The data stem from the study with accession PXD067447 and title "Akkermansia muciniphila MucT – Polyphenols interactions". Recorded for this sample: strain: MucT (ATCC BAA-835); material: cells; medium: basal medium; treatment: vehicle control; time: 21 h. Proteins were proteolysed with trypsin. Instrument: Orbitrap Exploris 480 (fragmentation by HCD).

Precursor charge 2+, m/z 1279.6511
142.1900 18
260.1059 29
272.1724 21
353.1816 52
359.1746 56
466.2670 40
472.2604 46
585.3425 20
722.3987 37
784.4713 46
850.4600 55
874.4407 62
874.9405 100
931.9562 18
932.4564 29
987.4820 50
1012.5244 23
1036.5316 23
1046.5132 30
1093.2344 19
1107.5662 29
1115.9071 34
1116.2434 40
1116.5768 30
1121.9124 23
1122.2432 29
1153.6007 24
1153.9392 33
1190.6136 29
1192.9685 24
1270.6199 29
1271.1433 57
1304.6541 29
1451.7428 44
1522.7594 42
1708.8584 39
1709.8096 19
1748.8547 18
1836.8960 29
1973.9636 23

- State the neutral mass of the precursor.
  The calculation (m/z − 1.00728) × 2 returns 2557.288 Da.

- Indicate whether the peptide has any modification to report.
  Modifications to report: none.

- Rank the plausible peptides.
  MQVIIHQWAFNGSFDQLASLPR
Confidence: very strong, 99%

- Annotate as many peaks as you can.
  b2 260.1059
y2 272.1724
b3 359.1746
b4 472.2604
b5 585.3425
b6 722.3987
y7 784.4713
b7 850.4600
y17++ 987.4820
b8 1036.5316
b9 1107.5662
y10-NH3 1116.5768
y11 1190.6136
parent-NH3++ 1271.1433
y12 1304.6541
y13 1451.7428
y14 1522.7594
y15 1708.8584
y16 1836.8960
y17 1973.9636